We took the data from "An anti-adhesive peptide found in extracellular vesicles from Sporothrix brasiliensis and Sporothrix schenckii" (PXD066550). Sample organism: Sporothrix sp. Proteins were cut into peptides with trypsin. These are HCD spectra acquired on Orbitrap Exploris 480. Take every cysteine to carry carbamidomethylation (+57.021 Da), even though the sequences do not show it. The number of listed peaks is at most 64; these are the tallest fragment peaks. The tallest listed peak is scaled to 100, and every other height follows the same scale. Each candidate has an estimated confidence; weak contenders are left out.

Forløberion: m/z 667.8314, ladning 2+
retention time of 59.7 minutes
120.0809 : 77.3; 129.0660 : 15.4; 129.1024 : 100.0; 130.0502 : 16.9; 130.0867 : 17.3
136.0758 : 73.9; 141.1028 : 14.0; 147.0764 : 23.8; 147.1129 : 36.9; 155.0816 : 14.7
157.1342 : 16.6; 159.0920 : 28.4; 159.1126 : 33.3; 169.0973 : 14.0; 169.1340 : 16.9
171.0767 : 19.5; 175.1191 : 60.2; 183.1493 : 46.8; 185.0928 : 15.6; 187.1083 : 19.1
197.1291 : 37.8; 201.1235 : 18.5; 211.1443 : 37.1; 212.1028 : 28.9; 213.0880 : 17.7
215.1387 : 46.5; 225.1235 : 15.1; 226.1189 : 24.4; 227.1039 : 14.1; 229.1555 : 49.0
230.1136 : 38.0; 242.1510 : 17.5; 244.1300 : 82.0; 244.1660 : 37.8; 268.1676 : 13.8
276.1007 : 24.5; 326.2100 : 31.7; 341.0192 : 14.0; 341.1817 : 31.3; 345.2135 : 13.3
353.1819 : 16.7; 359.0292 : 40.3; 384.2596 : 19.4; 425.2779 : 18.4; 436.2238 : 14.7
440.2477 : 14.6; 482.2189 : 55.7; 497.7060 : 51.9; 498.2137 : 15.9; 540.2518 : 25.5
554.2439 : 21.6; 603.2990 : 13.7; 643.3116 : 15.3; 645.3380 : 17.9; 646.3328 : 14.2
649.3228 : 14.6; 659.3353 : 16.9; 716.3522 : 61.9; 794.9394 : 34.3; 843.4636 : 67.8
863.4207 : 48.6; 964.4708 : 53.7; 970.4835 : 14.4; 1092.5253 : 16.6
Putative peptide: ELQTFGNLRPC - firm
PTMs: only the fixed ones
Chemical formula: C57H91N17O18S
Theoretical neutral mass: 1333.6449 Da
Share of listed intensity explained: 19%
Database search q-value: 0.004
Precursor neutral mass: 1333.648 Da
Termini: one end was not made by the enzyme
Labelled peaks: imm(F) 120.0809; a2 215.1387; b2-H2O 225.1235; y2 276.1007; b3-H2O 353.1819; y5 659.3353; y6 716.3522; y7 863.4207; y8 964.4708; y9 1092.5253